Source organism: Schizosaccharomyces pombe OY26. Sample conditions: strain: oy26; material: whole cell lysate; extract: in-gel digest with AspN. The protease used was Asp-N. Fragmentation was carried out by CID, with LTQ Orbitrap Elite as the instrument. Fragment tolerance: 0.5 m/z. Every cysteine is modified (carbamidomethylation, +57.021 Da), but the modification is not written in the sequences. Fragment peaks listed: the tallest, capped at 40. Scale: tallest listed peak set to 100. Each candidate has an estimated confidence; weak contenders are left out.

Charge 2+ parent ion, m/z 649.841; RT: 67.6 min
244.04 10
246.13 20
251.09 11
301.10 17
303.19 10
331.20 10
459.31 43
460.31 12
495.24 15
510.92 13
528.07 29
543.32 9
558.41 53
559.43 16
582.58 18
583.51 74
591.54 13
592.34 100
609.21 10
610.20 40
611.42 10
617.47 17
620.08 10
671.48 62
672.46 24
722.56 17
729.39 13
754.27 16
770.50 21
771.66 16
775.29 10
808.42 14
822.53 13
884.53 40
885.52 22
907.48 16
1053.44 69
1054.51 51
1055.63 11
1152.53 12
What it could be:
1. DYIVFRGSDVK [confident, 99%]
Molecular formula: C59H91N15O18 | Calculated mass: 1297.6667 Da | Intensity explained: 39% | Bonds covered: 7 of 10 | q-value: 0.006 | From protein: Protein sum2 (sum2, Q9HGL3) | Residues: 62-72 | Precursor neutral mass: 1297.667 Da | Order not shown by the fragments: R6-D9
Explained peaks:
244.04 10 unknown
246.13 20 y2
251.09 11 a2
301.10 17 unknown
303.19 10 unknown
331.20 10 y6 2+
459.31 43 unknown
460.31 12 unknown
495.24 15 unknown
510.92 13 y9 2+
528.07 29 unknown
543.32 9 unknown
558.41 53 unknown
559.43 16 unknown
582.58 18 unknown
583.51 74 y10-H2O 2+
591.54 13 unknown
592.34 100 y10 2+
609.21 10 unknown
610.20 40 unknown
611.42 10 unknown
617.47 17 unknown
620.08 10 unknown
671.48 62 unknown
672.46 24 unknown
722.56 17 unknown
729.39 13 unknown
754.27 16 unknown
770.50 21 unknown
771.66 16 unknown
775.29 10 unknown
808.42 14 y7
822.53 13 unknown
884.53 40 unknown
885.52 22 unknown
907.48 16 y8
1053.44 69 b9
1054.51 51 b9 M+1
1055.63 11 unknown
1152.53 12 b10